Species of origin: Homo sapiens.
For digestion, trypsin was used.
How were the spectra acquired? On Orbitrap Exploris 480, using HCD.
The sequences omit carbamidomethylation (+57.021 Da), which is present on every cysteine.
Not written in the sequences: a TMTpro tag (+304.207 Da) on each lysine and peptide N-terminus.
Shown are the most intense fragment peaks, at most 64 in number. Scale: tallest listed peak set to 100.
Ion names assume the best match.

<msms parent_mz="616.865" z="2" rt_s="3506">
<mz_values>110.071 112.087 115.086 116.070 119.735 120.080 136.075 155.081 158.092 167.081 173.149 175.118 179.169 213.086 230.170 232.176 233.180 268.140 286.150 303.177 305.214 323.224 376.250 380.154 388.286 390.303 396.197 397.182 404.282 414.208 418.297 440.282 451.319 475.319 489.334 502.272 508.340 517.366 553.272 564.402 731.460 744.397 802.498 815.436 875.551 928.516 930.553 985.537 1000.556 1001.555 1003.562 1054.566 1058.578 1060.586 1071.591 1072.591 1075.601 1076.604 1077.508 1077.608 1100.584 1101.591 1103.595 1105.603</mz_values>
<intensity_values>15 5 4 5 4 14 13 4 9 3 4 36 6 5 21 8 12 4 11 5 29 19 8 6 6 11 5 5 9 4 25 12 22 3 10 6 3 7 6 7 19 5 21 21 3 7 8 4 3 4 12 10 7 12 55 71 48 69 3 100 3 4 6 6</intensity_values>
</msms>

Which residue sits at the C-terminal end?
Arginine, symbol R.

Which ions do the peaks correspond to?
y1 = 175.118; cleaved tag = 305.214; b1 = 418.297; y7 = 815.436; b5 = 802.498; b4 = 731.460; y2-NH3 = 286.150; a1 = 390.303; b2 = 489.334; y1-NH3 = 158.092; b6 = 930.553; y4 = 502.272; immonium R-NH3 = 112.087; y2 = 303.177; y6 = 744.397; y3-NH3 = 414.208

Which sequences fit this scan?
1) LAELAQQR - very high, 99%